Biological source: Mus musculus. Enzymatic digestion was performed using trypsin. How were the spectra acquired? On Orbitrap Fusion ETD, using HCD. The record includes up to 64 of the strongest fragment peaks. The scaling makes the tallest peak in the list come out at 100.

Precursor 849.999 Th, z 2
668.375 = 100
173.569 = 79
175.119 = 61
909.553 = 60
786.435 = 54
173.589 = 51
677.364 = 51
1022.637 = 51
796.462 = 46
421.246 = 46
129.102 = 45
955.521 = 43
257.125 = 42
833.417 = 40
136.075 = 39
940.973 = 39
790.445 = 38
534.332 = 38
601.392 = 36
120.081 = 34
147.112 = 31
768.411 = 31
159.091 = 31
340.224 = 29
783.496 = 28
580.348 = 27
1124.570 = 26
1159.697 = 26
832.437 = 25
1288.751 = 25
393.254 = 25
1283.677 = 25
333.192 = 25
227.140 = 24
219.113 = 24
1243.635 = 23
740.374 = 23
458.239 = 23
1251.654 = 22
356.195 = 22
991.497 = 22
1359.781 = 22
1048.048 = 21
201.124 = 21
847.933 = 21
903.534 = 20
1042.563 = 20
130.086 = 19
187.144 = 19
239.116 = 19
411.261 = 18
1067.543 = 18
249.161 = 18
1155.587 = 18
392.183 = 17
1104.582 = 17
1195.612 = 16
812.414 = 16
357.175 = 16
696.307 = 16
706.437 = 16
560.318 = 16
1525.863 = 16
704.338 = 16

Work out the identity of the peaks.
- 175.119: y1 +R
- 458.239: y4 +PAD
- 668.375: y6 +PL
- 796.462: y7 +K
- 909.553: y8 +L
- 1022.637: y9 +L
- 1159.697: y10 +H
- 580.348: y10 2+
- 1288.751: y11 +E
- 1359.781: y12 +A
- 227.140: b2 +[Acetyl]-AL
- 340.224: b3 +L
- 411.261: b4 +A
- 677.364: b6 +EH
- 790.445: b7 +L
- 903.534: b8 +L
- 393.254: b4-H2O

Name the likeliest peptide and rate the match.
[Acetyl]-ALLAEHLLKPLPADR
Assignment confidence: 99%